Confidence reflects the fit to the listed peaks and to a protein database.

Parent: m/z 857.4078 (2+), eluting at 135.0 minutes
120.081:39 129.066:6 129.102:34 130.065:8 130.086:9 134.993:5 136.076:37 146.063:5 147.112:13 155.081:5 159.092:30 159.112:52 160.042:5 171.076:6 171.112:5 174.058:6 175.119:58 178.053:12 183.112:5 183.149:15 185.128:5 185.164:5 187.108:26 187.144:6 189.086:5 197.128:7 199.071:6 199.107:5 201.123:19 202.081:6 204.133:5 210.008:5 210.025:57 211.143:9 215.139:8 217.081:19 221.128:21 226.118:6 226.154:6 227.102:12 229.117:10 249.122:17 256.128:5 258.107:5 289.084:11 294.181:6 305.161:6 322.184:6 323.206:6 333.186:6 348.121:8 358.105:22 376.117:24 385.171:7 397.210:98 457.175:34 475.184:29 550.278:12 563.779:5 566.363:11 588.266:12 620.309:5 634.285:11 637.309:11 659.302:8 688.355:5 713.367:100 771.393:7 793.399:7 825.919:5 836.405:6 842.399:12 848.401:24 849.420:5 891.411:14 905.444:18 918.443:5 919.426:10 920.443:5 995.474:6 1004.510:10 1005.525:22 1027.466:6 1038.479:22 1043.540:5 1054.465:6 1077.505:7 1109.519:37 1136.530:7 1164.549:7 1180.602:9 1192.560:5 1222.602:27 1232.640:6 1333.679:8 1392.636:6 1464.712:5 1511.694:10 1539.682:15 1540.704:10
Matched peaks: 175.119 [y(1)] | 322.184 [y(2)] | 550.278 [y(4)] | 637.309 [y(5)] | 793.399 [y(6)] | 563.779 [y(9)++] | 620.309 [y(10)++] | 713.367 [y(12)++] | 174.058 [b(1)] | 289.084 [b(2)] | 376.117 [b(3)] | 475.184 [b(4)] | 588.266 [b(5)] | 659.302 [b(6)] | 1077.505 [b(9)] | 1164.549 [b(10)] | 1392.636 [b(12)] | 1539.682 [b(13)] | 305.161 [y(2)-NH3] | 891.411 [y(7)-NH3] | 1038.479 [y(8)-NH3] | 1109.519 [y(9)-NH3] | 1222.602 [y(10)-NH3] | 358.105 [b(3)-H2O] | 457.175 [b(4)-H2O] | 146.063 [a(1)] | 348.121 [a(3)] | 1136.530 [a(10)] | 1511.694 [a(13)] | 848.401 [prec-H2O++] | 120.081 [imm. F]
Candidates, best first: {"(+42.01)-MDSVIAFDRSPMFR": 0.99}
Modified residues: acetylation on the N-terminus; Calculated mass: 1712.8014 Da; Bond coverage: 11 of 13; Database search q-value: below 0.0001; Observed mass: 1712.801 Da

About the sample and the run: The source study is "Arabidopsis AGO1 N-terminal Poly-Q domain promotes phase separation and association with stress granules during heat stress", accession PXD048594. Biological source: Arabidopsis thaliana. Sample details: material: seedlings, GFP immunoprecipitate. The digest was prepared with trypsin. The spectra were recorded on Q Exactive Plus.